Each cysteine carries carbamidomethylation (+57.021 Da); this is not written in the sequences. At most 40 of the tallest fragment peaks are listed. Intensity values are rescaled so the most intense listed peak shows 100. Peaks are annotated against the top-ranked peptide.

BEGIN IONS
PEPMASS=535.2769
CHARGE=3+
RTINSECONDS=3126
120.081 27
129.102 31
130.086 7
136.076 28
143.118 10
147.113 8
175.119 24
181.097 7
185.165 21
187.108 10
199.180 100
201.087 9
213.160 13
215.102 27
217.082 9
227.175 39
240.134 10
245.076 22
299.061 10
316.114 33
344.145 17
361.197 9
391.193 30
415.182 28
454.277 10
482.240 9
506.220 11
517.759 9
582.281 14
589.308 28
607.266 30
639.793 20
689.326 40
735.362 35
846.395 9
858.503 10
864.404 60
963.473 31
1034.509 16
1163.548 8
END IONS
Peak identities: y1 +R 175.119, y3 +SE 391.193, y4 +D 506.220, y5 +T 607.266, y6 +K 735.362, y7 +E 864.404, y8 +V 963.473, y8^2 482.240, y9 +A 1034.509, y9^2 517.759, y10 +E 1163.548, y10^2 582.281, y11^2 +D 639.793, y12^2 +V 689.326, b2 +LL 227.175, y7-18 846.395, a2 199.180, int(LV-28) 185.165, int(VD-28) 187.108, int(EA) 201.087, int(LV) 213.160, int(VD) 215.102, int(TD) 217.082, int(DE) 245.076, int(DEA) 316.114, int(VDE) 344.145, int(VDEA) 415.182
Likeliest peptide: LLVDEAVEKTDSER [0.99]
Mods: none | Monoisotopic mass: 1602.8101 Da | Precursor mass error: -0.8 ppm | Intensity explained: 77% | Bonds covered: 11 of 13 | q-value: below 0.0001 | Protein: Serine--tRNA ligase, cytoplasmic (sars1, A0A8P4GMJ5) | Organism: Dicentrarchus labrax | Residues whose order the peaks leave open: S12-E13

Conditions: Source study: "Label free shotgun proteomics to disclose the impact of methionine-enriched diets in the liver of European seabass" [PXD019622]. The sample is from Dicentrarchus labrax. Sample conditions: material: liver; time: 85 days of feeding. Digestion enzyme: trypsin. The instrument was Q Exactive.